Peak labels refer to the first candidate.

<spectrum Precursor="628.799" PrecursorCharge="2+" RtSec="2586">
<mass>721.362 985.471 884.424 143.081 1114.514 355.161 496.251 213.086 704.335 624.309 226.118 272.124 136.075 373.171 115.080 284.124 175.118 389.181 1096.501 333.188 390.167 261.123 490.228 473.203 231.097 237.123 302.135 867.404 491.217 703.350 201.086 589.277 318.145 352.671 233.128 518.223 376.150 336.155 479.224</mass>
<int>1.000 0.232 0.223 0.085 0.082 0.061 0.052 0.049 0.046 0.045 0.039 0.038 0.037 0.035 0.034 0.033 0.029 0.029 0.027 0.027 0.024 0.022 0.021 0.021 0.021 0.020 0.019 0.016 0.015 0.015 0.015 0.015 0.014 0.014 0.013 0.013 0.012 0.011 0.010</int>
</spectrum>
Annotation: 175.118 [y(1) +R] | 333.188 [y(3) +SA] | 496.251 [y(4) +Y] | 624.309 [y(5) +Q] | 721.362 [y(6) +P] | 884.424 [y(7) +Y] | 985.471 [y(8) +T] | 1114.514 [y(9) +E] | 143.081 [b(2) +AA] | 272.124 [b(3) +E] | 373.171 [b(4) +T] | 479.224 [y(4)-NH3] | 703.350 [y(6)-H2O] | 704.335 [y(6)-NH3] | 352.671 [y(6)-NH3++] | 867.404 [y(7)-NH3] | 1096.501 [y(9)-H2O] | 355.161 [b(4)-H2O] | 518.223 [b(5)-H2O] | 201.086 [int AE] | 213.086 [int ET-H2O] | 226.118 [int PQ] | 231.097 [int ET] | 233.128 [int YP-CO] | 261.123 [int YP] | 284.124 [int AET-H2O] | 302.135 [int AET] | 389.181 [int YPQ] | 490.228 [int TYPQ] | 136.075 [Y immonium]
Proposed sequence: AAETYPQYSAR
Confidence: 99%
Other possibilities: none in contention
PTMs: none | Formula: C55H81N15O19 | Monoisotopic mass: 1255.5833 Da | Explained intensity: 93% | Bond coverage: 8 of 10 | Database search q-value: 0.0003 | Protein match: Growth hormone-inducible transmembrane protein (g.29013, A0A1B6GXD6) | Precursor neutral mass: 1255.583 Da | Order not fixed by the main ion series: S9-A10

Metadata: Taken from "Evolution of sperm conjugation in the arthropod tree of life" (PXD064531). Experimental condition: organism: Cuerna striata; material: spermatostyles (pooled from several males); extract: SDS-PAGE gel slice, in-gel tryptic digest; fraction: gel slice 3. Peptides were generated by digestion with trypsin. Instrument used: Orbitrap Fusion Lumos.